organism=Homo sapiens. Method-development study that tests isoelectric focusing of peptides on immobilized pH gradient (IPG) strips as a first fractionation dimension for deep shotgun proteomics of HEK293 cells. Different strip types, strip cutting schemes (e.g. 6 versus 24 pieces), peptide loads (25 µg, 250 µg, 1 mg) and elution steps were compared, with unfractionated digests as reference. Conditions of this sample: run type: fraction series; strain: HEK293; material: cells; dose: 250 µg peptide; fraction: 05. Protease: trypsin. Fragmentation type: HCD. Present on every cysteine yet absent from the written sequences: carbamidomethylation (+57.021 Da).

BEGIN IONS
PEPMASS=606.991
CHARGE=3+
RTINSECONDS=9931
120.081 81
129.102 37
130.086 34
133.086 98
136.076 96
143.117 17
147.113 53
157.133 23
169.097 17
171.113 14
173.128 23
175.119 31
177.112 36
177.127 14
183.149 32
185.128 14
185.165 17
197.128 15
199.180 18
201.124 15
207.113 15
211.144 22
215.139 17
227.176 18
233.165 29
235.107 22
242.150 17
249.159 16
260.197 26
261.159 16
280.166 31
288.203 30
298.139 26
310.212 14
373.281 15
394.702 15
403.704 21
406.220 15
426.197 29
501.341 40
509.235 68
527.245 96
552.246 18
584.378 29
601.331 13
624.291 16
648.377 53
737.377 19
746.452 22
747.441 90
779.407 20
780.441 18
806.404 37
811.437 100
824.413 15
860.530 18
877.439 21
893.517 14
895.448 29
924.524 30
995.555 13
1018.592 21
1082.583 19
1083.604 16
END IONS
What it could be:
1. PAEQTPLSALYM[Oxidation]GALIK, probability 0.99
Modifications: oxidation on M12; Monoisotopic mass: 1817.9597 Da; Bond coverage: 14 of 16; Observed mass: 1817.951 Da
Marked peaks: {"y_1": 147.11, "y_2": 260.20, "y_3": 373.28, "y_5": 501.34, "y_6": 648.38, "y_7": 811.44, "y_7++": 406.22, "y_8": 924.52, "y_9": 995.56, "y_10": 1082.58, "b_2": 169.10, "b_3": 298.14, "b_4": 426.20, "b_5": 527.25, "b_6": 624.29, "b_7": 737.38, "b_8": 824.41, "b_9": 895.45, "y_1-H2O": 129.10, "y_1-NH3": 130.09, "y_6-CH4SO": 584.38, "y_7-CH4SO": 747.44, "y_10-CH4SO": 1018.59, "b_5-H2O": 509.24, "b_8-H2O": 806.40, "b_9-H2O": 877.44, "int AL-CO": 157.13, "int LS-CO": 173.13, "int PL-CO": 183.15, "int AL": 185.13, "int LI-CO": 199.18, "int LS": 201.12, "int PL": 211.14, "int LI": 227.18, "int GAL": 242.15, "imm Y": 136.08}